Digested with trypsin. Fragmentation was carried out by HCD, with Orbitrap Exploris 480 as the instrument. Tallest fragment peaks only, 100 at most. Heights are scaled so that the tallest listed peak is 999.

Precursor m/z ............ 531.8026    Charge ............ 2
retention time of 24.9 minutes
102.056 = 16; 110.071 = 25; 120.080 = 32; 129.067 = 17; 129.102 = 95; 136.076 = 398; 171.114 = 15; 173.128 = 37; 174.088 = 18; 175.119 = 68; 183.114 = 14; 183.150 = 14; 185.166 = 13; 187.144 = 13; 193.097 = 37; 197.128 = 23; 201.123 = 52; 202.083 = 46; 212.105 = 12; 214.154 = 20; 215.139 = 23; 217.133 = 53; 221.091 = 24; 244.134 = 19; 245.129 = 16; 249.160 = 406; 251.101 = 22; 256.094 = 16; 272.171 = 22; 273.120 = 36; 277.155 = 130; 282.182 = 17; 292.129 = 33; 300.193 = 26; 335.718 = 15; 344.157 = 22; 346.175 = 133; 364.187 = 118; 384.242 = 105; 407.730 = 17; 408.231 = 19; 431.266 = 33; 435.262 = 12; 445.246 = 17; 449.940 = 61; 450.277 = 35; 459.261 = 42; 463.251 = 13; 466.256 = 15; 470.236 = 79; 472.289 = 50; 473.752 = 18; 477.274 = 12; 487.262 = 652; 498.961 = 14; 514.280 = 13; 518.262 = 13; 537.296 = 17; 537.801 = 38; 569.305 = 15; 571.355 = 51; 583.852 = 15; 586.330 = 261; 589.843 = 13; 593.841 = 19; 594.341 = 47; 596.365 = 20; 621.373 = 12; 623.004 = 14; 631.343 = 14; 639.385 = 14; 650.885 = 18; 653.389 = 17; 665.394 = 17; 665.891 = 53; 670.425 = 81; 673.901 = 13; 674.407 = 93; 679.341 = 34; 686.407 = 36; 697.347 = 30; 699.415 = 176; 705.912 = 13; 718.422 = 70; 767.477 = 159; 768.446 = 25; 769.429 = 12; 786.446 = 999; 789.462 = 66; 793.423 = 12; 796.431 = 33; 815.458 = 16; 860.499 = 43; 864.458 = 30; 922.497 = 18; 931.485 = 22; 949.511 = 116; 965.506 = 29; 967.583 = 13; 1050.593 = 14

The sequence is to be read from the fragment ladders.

Taking the precursor at m/z 531.8026 with its charge of 2+, we get a neutral mass of 1061.591 Da.

y ions, from the C-terminus, starting at water plus a proton (19.018):
y1 175.119: +156.101 = R
y? 487.262: +312.143 = a gap, not read here
y? 586.330: +99.068 = V
y? 699.415: +113.085 = L/I
y? 786.446: +87.031 = S
y? 949.511: +163.065 = Y
The last y ion falls 113.09 short of MH+, which corresponds to L/I

b series, N-terminal end first, starting from the mass of a proton (1.007):
b2 277.155: +276.148 = a gap, perhaps L/I + Y
b3 364.187: +87.032 = S
b4 477.274: +113.087 = L/I

That gives LYSLV{312.143}R; these steps do not settle the rest. I and L are not distinguished.

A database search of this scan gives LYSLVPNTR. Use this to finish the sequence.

312.143 Da is PNT, whose residues add up to 312.143.
Total: 1061.587 Da calculated, 1061.591 Da from the precursor.

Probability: 99%
Identified fragments: imm Y = 136.076; int. SL-CO = 173.128; y1 = 175.119; int. SL-H2O = 183.114; int. VP = 197.128; int. SL = 201.123; y4 2+ = 244.134; a2 = 249.160; int. YS = 251.101; b2 = 277.155; int. SLV-H2O = 282.182; int. SLV = 300.193; b3-H2O = 346.175; b3 = 364.187; b4-H2O = 459.261; y8-H2O 2+ = 466.256; y4-NH3 = 470.236; b4 = 477.274; y4 = 487.262; y5-NH3 = 569.305; y5 = 586.330; y6 = 699.415; b7-H2O = 769.429; y7 = 786.446; y8 = 949.511